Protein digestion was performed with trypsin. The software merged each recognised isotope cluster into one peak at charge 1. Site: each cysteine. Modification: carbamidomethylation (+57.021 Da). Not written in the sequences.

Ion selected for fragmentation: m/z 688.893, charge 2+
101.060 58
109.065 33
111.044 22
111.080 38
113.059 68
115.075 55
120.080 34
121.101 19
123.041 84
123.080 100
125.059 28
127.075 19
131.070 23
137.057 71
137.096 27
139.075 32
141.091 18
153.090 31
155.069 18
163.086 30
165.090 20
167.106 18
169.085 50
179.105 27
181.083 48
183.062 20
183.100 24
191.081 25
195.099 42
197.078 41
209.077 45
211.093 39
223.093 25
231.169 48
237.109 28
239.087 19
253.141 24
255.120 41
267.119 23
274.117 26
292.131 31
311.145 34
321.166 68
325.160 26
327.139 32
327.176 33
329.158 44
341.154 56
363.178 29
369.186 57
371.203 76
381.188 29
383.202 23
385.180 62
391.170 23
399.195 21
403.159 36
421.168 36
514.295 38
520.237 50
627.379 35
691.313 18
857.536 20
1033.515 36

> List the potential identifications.
(carb)-FTEVLKTNGLLV
Probability correct: 90%

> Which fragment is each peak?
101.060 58 n/a
109.065 33 n/a
111.044 22 n/a
111.080 38 n/a
113.059 68 n/a
115.075 55 n/a
120.080 34 immonium F
121.101 19 n/a
123.041 84 n/a
123.080 100 n/a
125.059 28 n/a
127.075 19 n/a
131.070 23 n/a
137.057 71 n/a
137.096 27 n/a
139.075 32 n/a
141.091 18 n/a
153.090 31 n/a
155.069 18 n/a
163.086 30 a1
165.090 20 n/a
167.106 18 n/a
169.085 50 n/a
179.105 27 n/a
181.083 48 n/a
183.062 20 n/a
183.100 24 n/a
191.081 25 b1
195.099 42 n/a
197.078 41 n/a
209.077 45 n/a
211.093 39 n/a
223.093 25 n/a
231.169 48 y2
237.109 28 n/a
239.087 19 n/a
253.141 24 n/a
255.120 41 n/a
267.119 23 n/a
274.117 26 b2-H2O
292.131 31 b2
311.145 34 n/a
321.166 68 n/a
325.160 26 n/a
327.139 32 n/a
327.176 33 n/a
329.158 44 n/a
341.154 56 n/a
363.178 29 n/a
369.186 57 n/a
371.203 76 n/a
381.188 29 n/a
383.202 23 n/a
385.180 62 n/a
391.170 23 n/a
399.195 21 n/a
403.159 36 b3-H2O
421.168 36 b3
514.295 38 n/a
520.237 50 b4
627.379 35 n/a
691.313 18 n/a
857.536 20 y8
1033.515 36 b9

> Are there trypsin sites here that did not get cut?
Missed after K6; count 1.

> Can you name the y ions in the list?
y2 and y8.

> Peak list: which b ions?
b1, b2, b3, b4 and b9.

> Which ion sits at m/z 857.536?
That peak, m/z 857.536, is y8: the last 8 residues (LKTNGLLV), charge 1+.